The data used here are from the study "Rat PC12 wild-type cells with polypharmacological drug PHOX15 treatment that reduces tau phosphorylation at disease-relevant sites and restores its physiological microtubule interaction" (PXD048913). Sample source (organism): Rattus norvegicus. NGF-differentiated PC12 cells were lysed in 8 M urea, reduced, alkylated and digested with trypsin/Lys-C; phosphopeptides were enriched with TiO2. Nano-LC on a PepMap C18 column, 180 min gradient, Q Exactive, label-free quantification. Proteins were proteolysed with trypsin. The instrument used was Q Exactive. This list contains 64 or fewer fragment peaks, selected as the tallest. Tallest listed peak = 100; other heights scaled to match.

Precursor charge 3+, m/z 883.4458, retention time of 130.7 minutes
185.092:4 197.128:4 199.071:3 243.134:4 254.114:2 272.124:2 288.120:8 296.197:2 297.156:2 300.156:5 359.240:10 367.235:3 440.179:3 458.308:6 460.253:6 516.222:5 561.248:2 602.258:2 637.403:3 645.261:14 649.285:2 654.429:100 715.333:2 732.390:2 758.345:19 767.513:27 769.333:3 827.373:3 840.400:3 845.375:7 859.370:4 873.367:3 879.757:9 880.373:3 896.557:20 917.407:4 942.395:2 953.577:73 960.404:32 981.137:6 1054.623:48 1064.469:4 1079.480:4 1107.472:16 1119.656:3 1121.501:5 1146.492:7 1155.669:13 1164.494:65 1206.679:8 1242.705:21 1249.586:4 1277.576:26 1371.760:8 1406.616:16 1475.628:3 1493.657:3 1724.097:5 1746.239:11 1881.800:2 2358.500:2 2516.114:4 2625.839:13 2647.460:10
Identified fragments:
- y3 +AIR, 359.24
- y4 +V, 458.31
- y6 +PV, 654.43
- y7 +I, 767.51
- y8 +E, 896.56
- y9 +G, 953.58
- y10 +T, 1054.62
- y11 +T, 1155.67
- y12 +S, 1242.71
- b4, 516.22
- b5 +E, 645.26
- b6 +L, 758.35
- b7 +S, 845.38
- b8 +D, 960.40
- b9 +F, 1107.47
- b10 +G, 1164.49
- b11 +L, 1277.58
- b12 +E, 1406.62
- b13 +S, 1493.66
- b17, 1881.80
- y6-17, 637.40
- b7-18, 827.37
- b8-18, 942.40
- b10-18, 1146.49
- a9, 1079.48
- a11, 1249.59
- int. PV, 197.13
- int. EL, 243.13
- int. TGE, 288.12
- int. PVV, 296.20
- int. GLE, 300.16
- int. PVVA, 367.24
Match: [Carbamyl]-TFSHELSDFGLESTTGEIPVVAIR
Confidence in the match: 0.80
Close rivals: none
Observed mass: 2647.316 Da